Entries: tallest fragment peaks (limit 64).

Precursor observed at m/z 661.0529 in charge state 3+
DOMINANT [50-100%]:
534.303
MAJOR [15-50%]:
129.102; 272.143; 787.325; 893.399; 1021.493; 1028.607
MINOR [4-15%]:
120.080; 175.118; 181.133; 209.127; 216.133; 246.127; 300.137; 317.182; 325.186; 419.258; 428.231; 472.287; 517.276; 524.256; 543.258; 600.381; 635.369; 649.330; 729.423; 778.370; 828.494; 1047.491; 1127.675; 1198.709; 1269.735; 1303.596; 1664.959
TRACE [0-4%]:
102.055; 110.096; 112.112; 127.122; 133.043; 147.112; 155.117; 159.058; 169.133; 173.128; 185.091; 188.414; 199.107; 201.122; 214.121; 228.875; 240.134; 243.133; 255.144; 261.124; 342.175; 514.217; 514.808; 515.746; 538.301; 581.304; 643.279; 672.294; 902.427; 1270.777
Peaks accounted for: imm. E 102.055, y1 175.118, b2-NH3 199.107, b2 216.133, b3 317.182, internal PVQ 325.186, internal QAAA 342.175, y4 472.287, y9^2 514.808, internal PVQAAA 538.301, y5 600.381, y6 729.423, y7 828.494, y9 1028.607, y10 1127.675, y11 1198.709, y12 1269.735, y16 1664.959
Shortlist:
1) SKTPVQAAAVSIVEKPVTR, probability 0.99
Chemical formula: C87H153N25O27; Intensity explained: 24%; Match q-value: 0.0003; Residues whose order the peaks leave open: S1-K2, P4-A7, S11-I12, P16-T18

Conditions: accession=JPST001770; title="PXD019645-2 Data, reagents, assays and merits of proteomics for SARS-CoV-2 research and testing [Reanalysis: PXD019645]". Peptides were produced with trypsin as the protease. Analysis was carried out on Orbitrap Fusion Lumos.